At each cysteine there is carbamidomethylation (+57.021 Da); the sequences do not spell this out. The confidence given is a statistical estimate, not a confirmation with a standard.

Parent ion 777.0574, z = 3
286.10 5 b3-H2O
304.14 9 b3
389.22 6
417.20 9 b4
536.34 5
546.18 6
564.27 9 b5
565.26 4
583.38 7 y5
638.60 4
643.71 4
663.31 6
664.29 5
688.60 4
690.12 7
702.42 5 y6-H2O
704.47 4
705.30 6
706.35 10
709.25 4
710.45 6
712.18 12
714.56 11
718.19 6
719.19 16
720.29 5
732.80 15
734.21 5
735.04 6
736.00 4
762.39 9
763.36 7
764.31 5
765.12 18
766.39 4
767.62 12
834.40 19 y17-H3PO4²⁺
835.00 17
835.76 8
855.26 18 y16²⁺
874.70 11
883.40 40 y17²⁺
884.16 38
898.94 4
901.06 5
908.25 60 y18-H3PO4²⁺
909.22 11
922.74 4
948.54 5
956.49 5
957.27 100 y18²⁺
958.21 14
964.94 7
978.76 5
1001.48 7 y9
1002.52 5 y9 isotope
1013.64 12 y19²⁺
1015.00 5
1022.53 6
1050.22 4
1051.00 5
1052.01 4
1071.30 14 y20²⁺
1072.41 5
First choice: TSDIFGS[+79.9663]PVTATAPLAHPNKPK
How sure: 45%
Next best: TSDIFGSPVTAT[+79.9663]APLAHPNKPK [35%]; TSDIFGSPVT[+79.9663]ATAPLAHPNKPK [20%]
The peaks do not settle the modification site.
Protein match: Jupiter microtubule associated homolog 2 (Jpt2, Q6PGH2)
Measured neutral mass: 2328.150 Da

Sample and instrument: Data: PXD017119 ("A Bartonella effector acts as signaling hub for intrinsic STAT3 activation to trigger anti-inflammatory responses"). Sample: Mus musculus. Sample conditions: strain: JAWS II; extract: TiO2 phosphopeptide enrichment. Instrument for these spectra: LTQ Orbitrap Elite. Low-resolution MS/MS; allow 0.5 m/z on fragment masses.